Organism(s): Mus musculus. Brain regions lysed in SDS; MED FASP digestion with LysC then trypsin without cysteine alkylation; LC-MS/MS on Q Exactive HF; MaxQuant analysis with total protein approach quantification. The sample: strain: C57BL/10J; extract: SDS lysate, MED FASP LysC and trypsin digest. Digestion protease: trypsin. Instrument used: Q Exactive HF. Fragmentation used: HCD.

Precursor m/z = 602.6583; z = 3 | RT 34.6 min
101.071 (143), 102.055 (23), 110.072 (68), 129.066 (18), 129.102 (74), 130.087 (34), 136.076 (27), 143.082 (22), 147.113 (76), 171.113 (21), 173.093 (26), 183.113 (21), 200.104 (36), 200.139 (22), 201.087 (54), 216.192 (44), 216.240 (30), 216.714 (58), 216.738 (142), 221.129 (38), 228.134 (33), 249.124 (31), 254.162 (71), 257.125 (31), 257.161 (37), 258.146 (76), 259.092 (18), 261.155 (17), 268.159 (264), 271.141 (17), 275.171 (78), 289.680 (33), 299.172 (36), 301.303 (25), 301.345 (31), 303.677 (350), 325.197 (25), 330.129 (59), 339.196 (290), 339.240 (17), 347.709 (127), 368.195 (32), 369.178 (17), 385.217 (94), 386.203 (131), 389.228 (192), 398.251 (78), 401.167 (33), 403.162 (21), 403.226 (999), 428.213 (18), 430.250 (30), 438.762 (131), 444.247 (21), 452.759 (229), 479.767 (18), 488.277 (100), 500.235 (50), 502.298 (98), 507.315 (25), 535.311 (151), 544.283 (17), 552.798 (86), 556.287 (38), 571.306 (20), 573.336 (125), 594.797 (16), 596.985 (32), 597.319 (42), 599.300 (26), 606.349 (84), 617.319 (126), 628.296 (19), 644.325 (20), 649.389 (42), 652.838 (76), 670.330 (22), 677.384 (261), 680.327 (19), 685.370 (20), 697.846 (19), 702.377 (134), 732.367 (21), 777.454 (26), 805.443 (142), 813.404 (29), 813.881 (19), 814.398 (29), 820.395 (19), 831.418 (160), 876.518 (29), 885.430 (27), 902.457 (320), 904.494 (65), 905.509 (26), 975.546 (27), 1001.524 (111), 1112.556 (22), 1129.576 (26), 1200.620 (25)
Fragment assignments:
147.113 y1 +K
275.171 y2 +Q
403.226 y3 +Q
502.298 y4 +V
573.336 y5 +A
702.377 y6 +E
831.418 y7 +E
902.457 y8 +A
1001.524 y9 +V
1129.576 y10 +Q
1200.620 y11 +A
398.251 b3 +RLQ
535.311 b4 +H
268.159 b4^2
606.349 b5 +A
303.677 b5^2
677.384 b6 +A
339.196 b6^2
805.443 b7 +Q
452.759 b8^2 +V
975.546 b9 +A
488.277 b9^2
552.798 b10^2 +E
617.319 b11^2 +E
652.838 b12^2 +A
129.102 y1-H2O
130.087 y1-NH3
257.161 y2-H2O
258.146 y2-NH3
385.217 y3-H2O
386.203 y3-NH3
813.404 y7-H2O
814.398 y7-NH3
885.430 y8-NH3
1112.556 y10-NH3
556.287 y10-H2O^2
444.247 b8-NH3^2
479.767 b9-NH3^2
544.283 b10-NH3^2
644.325 b12-NH3^2
507.315 a4
649.389 a6
596.985 precursor-NH3^3
143.082 int AA
171.113 int VA
173.093 int AE-CO
200.104 int AQ
200.139 int QV-CO
201.087 int AE
228.134 int QV
257.125 int QQ
259.092 int EE
271.141 int AAQ
299.172 int AQV
330.129 int AEE
401.167 int AEEA
428.213 int QVAE
101.071 immonium Q
102.055 immonium E
110.072 immonium H
597.319 precursor-NH3^3 iso1
Suggested sequence: RLQHAAQVAEEAVQQK (confidence 99%)
Theoretical neutral mass: 1804.9544 Da
Protein match: Coiled-coil domain-containing protein 177 (Ccdc177, Q3UHB8)
Protein's organism: Mus musculus
Precursor neutral mass: 1804.953 Da